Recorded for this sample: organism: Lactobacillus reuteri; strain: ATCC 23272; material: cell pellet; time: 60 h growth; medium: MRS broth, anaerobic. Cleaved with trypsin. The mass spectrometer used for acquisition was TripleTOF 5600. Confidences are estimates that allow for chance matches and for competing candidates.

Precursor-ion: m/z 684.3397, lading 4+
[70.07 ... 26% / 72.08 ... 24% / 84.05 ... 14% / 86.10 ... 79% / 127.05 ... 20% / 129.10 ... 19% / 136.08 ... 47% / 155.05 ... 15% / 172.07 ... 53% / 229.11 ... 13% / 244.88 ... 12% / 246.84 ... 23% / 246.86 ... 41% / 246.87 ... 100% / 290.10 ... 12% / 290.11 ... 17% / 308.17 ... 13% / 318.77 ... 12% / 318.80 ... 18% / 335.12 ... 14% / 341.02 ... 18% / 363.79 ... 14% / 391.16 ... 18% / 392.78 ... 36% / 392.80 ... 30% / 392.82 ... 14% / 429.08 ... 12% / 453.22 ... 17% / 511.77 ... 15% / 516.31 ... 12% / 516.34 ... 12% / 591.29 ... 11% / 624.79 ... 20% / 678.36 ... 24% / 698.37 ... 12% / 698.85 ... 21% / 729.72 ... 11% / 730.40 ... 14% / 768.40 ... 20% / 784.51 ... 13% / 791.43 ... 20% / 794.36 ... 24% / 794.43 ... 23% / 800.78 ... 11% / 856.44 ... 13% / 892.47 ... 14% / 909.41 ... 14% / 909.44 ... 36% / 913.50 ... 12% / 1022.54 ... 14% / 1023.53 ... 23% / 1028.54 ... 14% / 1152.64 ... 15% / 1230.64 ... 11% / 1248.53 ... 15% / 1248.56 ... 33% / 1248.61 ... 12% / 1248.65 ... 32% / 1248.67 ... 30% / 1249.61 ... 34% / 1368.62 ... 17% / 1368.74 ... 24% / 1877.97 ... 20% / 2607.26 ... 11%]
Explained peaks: Imm-P = 70.07 | Imm-V = 72.08 | Imm-E-H2O = 84.05 | Imm-Y = 136.08 | b2-NH3+ = 155.05 | b2+ = 172.07 | int(GIH) = 308.17 | b3+ = 335.12 | y8++ = 511.77 | y4+ = 516.31 | y10++ = 624.79 | y11++ = 698.37 | y6+ = 794.43 | y20+++ = 800.78 | b8+ = 856.44 | y7+ = 909.44 | b16++ = 913.50 | y8+ = 1022.54 | y10-H2O+ = 1230.64 | y10+ = 1248.61
Sequence: GNYTLGIHEQLIFPEIDYDKVNR
Probability correct: 90%
Alternative assignments: -
Mods: none
Monoisotopic mass: 2733.3762 Da
Matched intensity: 29%
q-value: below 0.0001
Source protein: Large ribosomal subunit protein uL5 (rplE, A5VLJ3)
Position in protein: 127-149
Protein's organism: Limosilactobacillus reuteri
Measured neutral mass: 2733.330 Da